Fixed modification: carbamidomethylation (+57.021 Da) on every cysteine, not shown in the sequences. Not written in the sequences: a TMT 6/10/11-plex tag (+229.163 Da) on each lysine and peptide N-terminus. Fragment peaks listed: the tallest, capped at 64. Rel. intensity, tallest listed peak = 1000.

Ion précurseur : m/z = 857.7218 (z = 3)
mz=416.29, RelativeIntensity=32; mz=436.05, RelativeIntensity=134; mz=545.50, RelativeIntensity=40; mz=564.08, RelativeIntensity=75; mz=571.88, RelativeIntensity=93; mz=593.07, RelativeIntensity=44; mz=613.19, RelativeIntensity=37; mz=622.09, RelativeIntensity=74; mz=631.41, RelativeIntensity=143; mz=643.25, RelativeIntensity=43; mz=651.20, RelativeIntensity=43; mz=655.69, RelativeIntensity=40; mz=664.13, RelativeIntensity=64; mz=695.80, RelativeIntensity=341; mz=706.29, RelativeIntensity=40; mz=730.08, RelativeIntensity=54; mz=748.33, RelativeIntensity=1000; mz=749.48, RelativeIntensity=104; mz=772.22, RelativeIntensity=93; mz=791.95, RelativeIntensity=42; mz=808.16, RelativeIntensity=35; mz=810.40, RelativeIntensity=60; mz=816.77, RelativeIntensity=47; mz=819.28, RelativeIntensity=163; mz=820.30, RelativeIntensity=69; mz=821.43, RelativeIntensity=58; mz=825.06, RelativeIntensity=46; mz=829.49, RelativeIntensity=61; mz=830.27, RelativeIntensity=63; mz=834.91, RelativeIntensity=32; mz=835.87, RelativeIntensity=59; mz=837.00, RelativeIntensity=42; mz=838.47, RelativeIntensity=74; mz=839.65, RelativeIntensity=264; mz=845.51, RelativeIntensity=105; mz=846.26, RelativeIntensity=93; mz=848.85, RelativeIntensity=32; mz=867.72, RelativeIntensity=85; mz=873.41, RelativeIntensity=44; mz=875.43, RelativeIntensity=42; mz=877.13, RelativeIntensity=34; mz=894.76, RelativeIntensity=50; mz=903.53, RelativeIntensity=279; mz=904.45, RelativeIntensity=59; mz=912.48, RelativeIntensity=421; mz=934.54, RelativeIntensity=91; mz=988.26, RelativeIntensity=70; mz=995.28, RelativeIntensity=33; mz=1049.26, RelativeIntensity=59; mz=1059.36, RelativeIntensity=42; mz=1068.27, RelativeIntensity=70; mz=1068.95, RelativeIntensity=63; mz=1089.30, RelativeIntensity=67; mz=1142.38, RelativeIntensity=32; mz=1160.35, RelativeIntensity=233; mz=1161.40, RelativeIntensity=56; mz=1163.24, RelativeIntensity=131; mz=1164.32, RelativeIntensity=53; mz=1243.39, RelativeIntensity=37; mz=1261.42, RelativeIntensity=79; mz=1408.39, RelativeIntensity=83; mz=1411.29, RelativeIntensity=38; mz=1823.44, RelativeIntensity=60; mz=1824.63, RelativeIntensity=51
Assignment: VANEETDTATFNDDAPSGATCR
Confidence in the match: 0.99
Lower-ranked matches: none
Modifications: only the fixed ones | Calculated monoisotopic mass: 2570.1394 Da | Precursor error: +1.6 ppm | Intensity explained: 68% | Bonds covered: 13 of 21 | Protein: ERAD-associated E3 ubiquitin-protein ligase DOA10 (SSM4, P40318) | Protein positions: 19-40 | Protein's organism: Saccharomyces cerevisiae | Order not fixed by the main ion series: V1-E4, D13-A15, G18-A19, T20-R22
Peaks accounted for:
ion	m/z
y7+	748.33
b15++	912.48
b11-H2O++	695.80
b15-H2O++	903.53
b9+	1160.35
y8+ or b13++	819.28
b10++	631.41
y3+	436.05
y11+	1163.24
y7+ iso1	749.48
b5+	772.22
b14-H2O++	867.72
b11+	1408.39
b10+	1261.42
y5+	564.08
b7+	988.26
b19++	1068.27
b8+	1089.30
b13-H2O++	810.40
y10+	1049.26
b9+ iso1	1161.40
y7-H2O+	730.08
y11+ iso1	1164.32
b6+	873.41
y6+	651.20
b4+	643.25
b19-H2O++	1059.36
y12++	655.69
y13++	706.29
y13+	1411.29
b10-H2O+	1243.39
b17-H2O++	995.28
b9-H2O+	1142.38

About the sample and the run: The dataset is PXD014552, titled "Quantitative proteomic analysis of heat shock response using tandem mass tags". Origin (species): Saccharomyces cerevisiae. Sample conditions: run type: fraction series; method: TMT 2-plex, multinotch SPS-MS3, Orbitrap Fusion; fraction: fraction 6. Low-resolution MS/MS; allow 0.5 m/z on fragment masses.